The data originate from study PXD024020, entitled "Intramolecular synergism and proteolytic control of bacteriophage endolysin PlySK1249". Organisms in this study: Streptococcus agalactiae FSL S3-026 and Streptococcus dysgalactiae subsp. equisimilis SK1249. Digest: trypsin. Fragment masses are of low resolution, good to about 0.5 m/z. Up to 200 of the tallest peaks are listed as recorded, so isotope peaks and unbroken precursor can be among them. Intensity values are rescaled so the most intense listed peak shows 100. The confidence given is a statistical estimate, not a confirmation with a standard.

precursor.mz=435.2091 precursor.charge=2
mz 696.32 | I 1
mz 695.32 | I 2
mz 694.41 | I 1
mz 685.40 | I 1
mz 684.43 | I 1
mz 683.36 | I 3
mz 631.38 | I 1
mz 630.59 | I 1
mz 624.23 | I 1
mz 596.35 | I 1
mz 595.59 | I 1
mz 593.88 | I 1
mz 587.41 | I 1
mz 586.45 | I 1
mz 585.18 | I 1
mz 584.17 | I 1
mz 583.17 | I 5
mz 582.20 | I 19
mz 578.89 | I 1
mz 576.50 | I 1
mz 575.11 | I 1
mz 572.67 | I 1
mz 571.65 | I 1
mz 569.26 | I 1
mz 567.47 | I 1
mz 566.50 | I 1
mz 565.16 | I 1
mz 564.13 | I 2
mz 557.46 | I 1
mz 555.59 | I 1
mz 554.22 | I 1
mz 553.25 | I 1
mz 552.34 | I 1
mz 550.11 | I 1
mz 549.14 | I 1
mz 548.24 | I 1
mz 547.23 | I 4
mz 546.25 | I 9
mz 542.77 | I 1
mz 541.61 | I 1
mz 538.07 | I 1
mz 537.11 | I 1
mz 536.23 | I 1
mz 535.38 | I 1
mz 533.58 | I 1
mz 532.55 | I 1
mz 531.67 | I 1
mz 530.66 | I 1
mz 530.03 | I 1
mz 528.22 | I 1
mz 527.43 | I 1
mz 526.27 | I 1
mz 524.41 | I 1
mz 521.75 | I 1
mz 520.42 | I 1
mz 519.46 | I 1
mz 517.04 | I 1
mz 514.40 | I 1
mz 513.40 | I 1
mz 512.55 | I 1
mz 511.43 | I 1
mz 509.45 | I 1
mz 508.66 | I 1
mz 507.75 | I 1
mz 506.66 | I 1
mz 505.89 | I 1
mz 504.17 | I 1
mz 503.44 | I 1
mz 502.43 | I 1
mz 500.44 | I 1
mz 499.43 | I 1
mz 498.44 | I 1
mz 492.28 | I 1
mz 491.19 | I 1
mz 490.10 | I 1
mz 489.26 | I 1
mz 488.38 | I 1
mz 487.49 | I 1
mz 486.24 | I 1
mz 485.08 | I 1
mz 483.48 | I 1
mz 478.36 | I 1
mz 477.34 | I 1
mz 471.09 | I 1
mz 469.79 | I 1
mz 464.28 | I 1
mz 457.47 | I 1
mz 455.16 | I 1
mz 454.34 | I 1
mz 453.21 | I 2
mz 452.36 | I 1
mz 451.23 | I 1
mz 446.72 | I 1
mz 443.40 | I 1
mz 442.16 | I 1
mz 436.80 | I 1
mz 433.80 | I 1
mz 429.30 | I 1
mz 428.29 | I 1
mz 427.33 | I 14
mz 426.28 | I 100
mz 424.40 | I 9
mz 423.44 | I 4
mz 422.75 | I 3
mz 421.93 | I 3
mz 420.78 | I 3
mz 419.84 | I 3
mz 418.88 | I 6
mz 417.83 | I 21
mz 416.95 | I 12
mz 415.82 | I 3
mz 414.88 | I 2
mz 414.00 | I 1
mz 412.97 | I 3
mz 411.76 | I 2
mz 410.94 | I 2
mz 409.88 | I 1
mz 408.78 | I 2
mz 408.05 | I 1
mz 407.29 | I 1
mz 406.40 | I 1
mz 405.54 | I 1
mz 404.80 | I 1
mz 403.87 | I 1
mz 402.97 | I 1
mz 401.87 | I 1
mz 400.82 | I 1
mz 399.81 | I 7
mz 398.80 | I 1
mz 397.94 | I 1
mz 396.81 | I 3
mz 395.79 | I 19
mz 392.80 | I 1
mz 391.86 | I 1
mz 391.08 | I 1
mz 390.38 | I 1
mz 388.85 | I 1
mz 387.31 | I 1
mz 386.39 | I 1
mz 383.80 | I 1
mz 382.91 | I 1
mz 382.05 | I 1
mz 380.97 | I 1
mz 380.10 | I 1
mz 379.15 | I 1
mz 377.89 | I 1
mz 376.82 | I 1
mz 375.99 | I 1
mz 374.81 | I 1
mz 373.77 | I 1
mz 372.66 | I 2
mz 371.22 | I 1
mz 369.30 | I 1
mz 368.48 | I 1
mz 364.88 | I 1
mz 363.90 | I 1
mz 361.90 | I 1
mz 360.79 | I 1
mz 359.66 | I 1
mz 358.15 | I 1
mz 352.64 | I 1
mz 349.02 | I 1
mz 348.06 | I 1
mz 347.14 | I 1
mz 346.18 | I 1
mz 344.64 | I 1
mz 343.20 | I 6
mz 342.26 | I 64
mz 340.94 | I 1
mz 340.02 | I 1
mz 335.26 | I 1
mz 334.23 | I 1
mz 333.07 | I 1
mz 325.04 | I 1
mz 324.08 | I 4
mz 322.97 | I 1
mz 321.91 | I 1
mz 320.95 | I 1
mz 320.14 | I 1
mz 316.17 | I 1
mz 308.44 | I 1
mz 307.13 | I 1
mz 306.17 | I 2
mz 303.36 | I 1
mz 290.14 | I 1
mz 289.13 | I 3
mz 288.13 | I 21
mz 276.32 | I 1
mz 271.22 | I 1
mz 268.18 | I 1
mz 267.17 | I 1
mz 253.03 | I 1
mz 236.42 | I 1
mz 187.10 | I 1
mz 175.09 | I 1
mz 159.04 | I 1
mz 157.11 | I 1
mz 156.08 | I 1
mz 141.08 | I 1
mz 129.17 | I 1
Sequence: ADHEELR, confident
Elemental formula: C35H56N12O14; Bond coverage: 5 of 6; Measured neutral mass: 868.404 Da
Fragment matches: y2 at 288.13, y4 at 546.25, y5 at 683.36, y5^2 at 342.26, y6^2 at 399.81, b3 at 324.08, b4 at 453.21, b5 at 582.20, b3-18 at 306.17, b5-18 at 564.13, parent-18^2 at 426.28, y4+i at 547.23, b5-18+i at 565.16, b5+i at 583.17, y5+i at 684.43